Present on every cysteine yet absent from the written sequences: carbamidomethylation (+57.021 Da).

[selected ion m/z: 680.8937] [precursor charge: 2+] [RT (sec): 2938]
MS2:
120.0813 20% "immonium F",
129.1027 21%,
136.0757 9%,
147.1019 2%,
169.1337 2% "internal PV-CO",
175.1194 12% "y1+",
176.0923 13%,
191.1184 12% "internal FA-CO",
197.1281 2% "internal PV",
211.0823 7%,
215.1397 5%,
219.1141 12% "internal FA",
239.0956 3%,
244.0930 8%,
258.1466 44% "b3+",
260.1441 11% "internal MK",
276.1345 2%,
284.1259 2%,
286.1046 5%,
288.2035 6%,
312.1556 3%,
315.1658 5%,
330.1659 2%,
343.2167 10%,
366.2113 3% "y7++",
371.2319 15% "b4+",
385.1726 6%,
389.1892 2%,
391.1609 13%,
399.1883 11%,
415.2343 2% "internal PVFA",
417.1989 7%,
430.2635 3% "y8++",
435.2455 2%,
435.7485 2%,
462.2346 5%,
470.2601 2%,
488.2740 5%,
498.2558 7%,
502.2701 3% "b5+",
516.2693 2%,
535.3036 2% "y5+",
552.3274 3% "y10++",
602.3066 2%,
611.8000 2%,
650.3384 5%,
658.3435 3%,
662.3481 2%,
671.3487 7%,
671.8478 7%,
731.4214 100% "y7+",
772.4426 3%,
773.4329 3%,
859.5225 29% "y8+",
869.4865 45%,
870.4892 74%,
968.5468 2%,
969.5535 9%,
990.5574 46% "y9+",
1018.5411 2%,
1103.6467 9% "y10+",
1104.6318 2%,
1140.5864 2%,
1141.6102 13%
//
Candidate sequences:
1) SGLIMKPVFAAAR, firm, 99%
PTMs: none | Bond coverage: 6 of 12 | From protein: MaeB, NADP-dependent malic enzyme (maeB, Q57DB2) | Residues: 435-447 | Residues the ladder does not order: S1-L3, P7-V8, F9-A12

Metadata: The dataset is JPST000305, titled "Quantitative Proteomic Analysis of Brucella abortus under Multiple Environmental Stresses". Sample species: Brucella abortus. Sample details: strain: 104-M; material: cells. The protease here was trypsin. Analysis was carried out on Q Exactive.